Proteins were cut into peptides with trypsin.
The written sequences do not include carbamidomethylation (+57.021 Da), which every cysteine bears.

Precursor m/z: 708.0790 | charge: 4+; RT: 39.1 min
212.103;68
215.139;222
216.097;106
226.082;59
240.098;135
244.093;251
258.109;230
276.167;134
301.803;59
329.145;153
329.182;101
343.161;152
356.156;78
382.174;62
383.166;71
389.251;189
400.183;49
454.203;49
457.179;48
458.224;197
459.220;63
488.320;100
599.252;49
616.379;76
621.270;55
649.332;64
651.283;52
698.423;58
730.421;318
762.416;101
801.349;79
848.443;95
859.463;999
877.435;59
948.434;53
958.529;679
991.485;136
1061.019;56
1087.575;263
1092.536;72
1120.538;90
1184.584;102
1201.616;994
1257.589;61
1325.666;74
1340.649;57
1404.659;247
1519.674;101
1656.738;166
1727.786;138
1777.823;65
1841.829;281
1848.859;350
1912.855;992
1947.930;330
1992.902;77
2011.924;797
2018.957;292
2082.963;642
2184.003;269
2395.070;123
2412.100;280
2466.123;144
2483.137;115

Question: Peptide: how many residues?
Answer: Its length is 27 residues.

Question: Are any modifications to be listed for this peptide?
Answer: Yes, modified as follows: oxidation on M23.

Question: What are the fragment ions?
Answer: {"649.332": "y5", "762.416": "y6", "877.435": "y7", "991.485": "y8", "1120.538": "y9", "1257.589": "y10", "1404.659": "y11", "1519.674": "y12", "1656.738": "y13", "1727.786": "y14", "1841.829": "y15", "1912.855": "y16", "2011.924": "y17", "2082.963": "y18", "2184.003": "y19", "2412.100": "y22", "2483.137": "y23", "1340.649": "y11-CH4SO", "1777.823": "y15-CH4SO", "1848.859": "y16-CH4SO", "948.434": "y16-NH3^2", "1947.930": "y17-CH4SO", "2018.957": "y18-CH4SO", "2395.070": "y22-NH3", "2466.123": "y23-NH3", "258.109": "b3-H2O", "329.145": "b4-H2O", "400.183": "b5-H2O", "216.097": "internal-NT", "226.082": "internal-EN-H2O", "244.093": "internal-EN", "343.161": "internal-NDL"}

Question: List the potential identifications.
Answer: STSAAGGNTAVANAHDFHENDLM[+15.9949]EVVR
Match probability: 99%